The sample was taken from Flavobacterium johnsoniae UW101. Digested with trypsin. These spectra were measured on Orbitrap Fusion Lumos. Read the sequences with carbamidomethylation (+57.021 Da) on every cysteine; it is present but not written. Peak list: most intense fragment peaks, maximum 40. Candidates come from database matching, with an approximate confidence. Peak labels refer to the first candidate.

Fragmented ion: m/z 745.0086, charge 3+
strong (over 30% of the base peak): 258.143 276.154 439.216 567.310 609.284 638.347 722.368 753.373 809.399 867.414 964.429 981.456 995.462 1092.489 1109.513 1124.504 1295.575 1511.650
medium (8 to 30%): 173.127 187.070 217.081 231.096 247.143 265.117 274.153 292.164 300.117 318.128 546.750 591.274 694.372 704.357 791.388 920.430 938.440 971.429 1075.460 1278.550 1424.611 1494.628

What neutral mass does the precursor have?
Taking the proton mass 1.00728 off the m/z and then multiplying by 3 gives 2232.004 Da.

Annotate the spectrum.
  276.154 y2
  439.216 y3
  567.310 y4
  638.347 y5
  753.373 y6
  867.414 y7
  981.456 y8
  1109.513 y9
  1295.575 y11
  1424.611 y12
  1511.650 y13
  971.429 y17++
  292.164 b2
  609.284 b5
  722.368 b6
  809.399 b7
  938.440 b8
  995.462 b9
  1124.504 b10
  258.143 y2-H2O
  964.429 y8-NH3
  1092.489 y9-NH3
  546.750 y9-NH3++
  1278.550 y11-NH3
  1494.628 y13-NH3
  274.153 b2-H2O
  591.274 b5-H2O
  704.357 b6-H2O
  791.388 b7-H2O
  920.430 b8-H2O
  694.372 a6
  187.070 int EG
  217.081 int ES
  231.096 int TE
  265.117 int YT
  300.117 int TES-H2O
  318.128 int TES

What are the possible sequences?
KYTESISEGEQNNDAKYEK
How sure: 0.99

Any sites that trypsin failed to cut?
Missed after K1 and K16; count 2.

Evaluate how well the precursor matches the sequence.
The theoretical value, m/z 745.0134, yields a relative error of -6.4 ppm.